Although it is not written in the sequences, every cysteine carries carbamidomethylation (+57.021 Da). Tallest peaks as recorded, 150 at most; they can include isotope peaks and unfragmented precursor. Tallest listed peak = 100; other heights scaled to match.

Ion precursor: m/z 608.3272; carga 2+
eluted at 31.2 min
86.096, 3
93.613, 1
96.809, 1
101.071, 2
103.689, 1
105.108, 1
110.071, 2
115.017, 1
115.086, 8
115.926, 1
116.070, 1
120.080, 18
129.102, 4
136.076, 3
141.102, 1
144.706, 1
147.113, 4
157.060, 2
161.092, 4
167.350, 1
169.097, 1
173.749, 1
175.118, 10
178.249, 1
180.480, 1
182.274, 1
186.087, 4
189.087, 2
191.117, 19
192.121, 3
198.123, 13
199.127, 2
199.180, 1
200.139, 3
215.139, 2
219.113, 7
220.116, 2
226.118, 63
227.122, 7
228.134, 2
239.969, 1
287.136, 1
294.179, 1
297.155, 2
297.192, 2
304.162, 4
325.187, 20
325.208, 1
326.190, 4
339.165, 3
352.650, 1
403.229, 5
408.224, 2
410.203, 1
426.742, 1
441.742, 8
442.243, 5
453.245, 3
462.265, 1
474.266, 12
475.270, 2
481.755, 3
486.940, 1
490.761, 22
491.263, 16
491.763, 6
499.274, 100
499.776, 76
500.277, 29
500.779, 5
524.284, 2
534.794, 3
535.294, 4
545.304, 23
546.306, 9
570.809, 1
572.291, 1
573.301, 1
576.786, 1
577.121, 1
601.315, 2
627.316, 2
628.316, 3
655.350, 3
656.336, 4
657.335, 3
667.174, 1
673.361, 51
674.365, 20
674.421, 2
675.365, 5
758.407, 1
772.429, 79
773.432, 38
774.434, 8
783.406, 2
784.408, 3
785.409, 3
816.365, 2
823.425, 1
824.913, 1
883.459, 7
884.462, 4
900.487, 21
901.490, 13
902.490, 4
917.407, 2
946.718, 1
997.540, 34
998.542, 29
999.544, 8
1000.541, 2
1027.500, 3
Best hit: FAPQVQAAVER (99%)
Modifications: none
Formula: C54H86N16O16
Theoretical neutral mass: 1214.6408 Da
Error: -0.8 ppm
Intensity explained: 89%
Bond coverage: 10 of 10
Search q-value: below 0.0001
Precursor neutral mass: 1214.640 Da
Interpreted peaks:
| m/z | ion |
|---|---|
| 101.071 | Imm-Q |
| 120.080 | Imm-F |
| 141.102 | internal AP-28 |
| 169.097 | internal AP |
| 175.118 | y1 |
| 191.117 | a2 |
| 192.121 | a2 iso1 |
| 198.123 | internal PQ-28 |
| 199.127 | internal PQ-28 iso1 |
| 200.139 | internal QV-28 |
| 219.113 | b2 |
| 220.116 | b2 iso1 |
| 226.118 | internal PQ |
| 227.122 | internal PQ iso1 |
| 228.134 | internal QV |
| 287.136 | y2-17 |
| 297.155 | internal APQ |
| 304.162 | y2 |
| 325.187 | internal PQV |
| 326.190 | internal PQV iso1 |
| 403.229 | y3 |
| 441.742 | y8-18^2+ |
| 442.243 | y8-18^2+ iso1 |
| 453.245 | internal PQVQ |
| 474.266 | y4 |
| 475.270 | y4 iso1 |
| 490.761 | y9-17^2+ |
| 491.263 | y9-17^2+ iso1 |
| 491.763 | y9-17^2+ iso2 |
| 499.274 | y9^2+ |
| 499.776 | y9^2+ iso1 |
| 500.277 | y9^2+ iso2 |
| 500.779 | y9^2+ iso3 |
| 524.284 | internal PQVQA |
| 534.794 | y10^2+ |
| 535.294 | y10^2+ iso1 |
| 545.304 | y5 |
| 546.306 | y5 iso1 |
| 655.350 | y6-18 |
| 656.336 | y6-17 |
| 657.335 | y6-17 iso1 |
| 673.361 | y6 |
| 674.365 | y6 iso1 |
| 675.365 | y6 iso2 |
| 772.429 | y7 |
| 773.432 | y7 iso1 |
| 774.434 | y7 iso2 |
| 883.459 | y8-17 |
| 884.462 | y8-17 iso1 |
| 900.487 | y8 |
| 901.490 | y8 iso1 |
| 902.490 | y8 iso2 |
| 997.540 | y9 |
| 998.542 | y9 iso1 |
| 999.544 | y9 iso2 |
| 1000.541 | y9 iso3 |

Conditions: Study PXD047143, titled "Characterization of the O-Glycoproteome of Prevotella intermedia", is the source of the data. The sample originates from Prevotella intermedia ATCC 25611 = DSM 20706. The sample: strain: ATCC 25611. Digestion of the proteins employed trypsin. Source instrument: Orbitrap Fusion Lumos.